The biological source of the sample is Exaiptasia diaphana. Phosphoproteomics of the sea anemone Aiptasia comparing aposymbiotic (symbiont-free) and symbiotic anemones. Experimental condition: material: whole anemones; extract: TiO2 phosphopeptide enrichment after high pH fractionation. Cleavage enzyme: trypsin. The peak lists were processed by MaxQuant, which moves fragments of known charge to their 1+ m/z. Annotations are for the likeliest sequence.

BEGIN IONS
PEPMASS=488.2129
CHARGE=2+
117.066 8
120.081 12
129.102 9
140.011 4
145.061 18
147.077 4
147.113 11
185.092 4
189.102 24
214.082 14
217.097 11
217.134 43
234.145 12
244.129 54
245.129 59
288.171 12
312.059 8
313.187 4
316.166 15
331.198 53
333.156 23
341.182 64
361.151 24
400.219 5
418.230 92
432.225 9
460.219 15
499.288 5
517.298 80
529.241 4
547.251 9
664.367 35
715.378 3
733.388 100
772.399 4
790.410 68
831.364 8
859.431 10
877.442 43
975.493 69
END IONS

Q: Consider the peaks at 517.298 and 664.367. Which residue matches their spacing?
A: The gap equals 147.069 and corresponds to phenylalanine (F), which has a residue mass of 147.068.

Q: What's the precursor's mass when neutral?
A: Multiplying (m/z − 1.00728) by 2 gives a neutral mass of 974.411 Da.

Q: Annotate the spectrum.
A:
y1	147.113
y2	234.145
y3	331.198
y4	418.230
y5	517.298
y6	664.367
y7	831.364
b2	145.061
b3	312.059
y1-H2O	129.102
y3-H2O	313.187
y4-H2O	400.219
y5-H2O	499.288
y7-H3PO4	733.388
y8-H3PO4	790.410
b3-H3PO4	214.082
b4-H3PO4	361.151
b5-H3PO4	460.219
b6-H3PO4	547.251
a2	117.066
internal-SP	185.092
Imm-F	120.081

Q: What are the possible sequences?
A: SGS[Phospho]FVSPSK
Probability: 99%

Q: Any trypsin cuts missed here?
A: None were missed.

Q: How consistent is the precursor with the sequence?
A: theoretical_mz=488.2128; error=+0.2 ppm.